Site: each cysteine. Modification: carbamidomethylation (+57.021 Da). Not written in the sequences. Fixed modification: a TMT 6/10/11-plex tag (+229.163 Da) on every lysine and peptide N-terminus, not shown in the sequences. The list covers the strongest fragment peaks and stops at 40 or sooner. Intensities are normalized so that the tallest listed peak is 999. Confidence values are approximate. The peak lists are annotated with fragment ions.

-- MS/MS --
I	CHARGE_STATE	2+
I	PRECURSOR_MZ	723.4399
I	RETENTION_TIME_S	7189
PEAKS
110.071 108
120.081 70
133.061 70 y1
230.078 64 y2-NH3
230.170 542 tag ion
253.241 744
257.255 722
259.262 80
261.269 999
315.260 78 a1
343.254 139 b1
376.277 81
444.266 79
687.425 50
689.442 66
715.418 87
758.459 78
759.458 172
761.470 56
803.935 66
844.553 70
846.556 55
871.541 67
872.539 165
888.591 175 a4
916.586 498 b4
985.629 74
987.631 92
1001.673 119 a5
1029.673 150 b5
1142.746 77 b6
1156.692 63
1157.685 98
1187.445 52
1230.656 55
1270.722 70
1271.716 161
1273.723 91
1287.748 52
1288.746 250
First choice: LKSELLGNN [99%]
Modifications: only the fixed ones; Theoretical neutral mass: 1444.8655 Da; Precursor error: -0.2 ppm; Explained intensity: 28%; Protein: Cilia- and flagella-associated protein 36 (MGAL_10B016340, A0A8B6C0Q6); Location: 394-402; Taxon: Mytilus galloprovincialis

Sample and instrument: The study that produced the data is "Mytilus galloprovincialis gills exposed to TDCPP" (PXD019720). Species sampled: Mytilus galloprovincialis. Sample conditions: run type: fraction series; material: gills; mixed conditions: control, solvent control (acetone) and TDCPP 10 µg/L at 7 and 28 days; extract: high pH reversed-phase peptide fraction; fraction: fraction 6. Digest: trypsin. Instrument = LTQ Orbitrap Elite.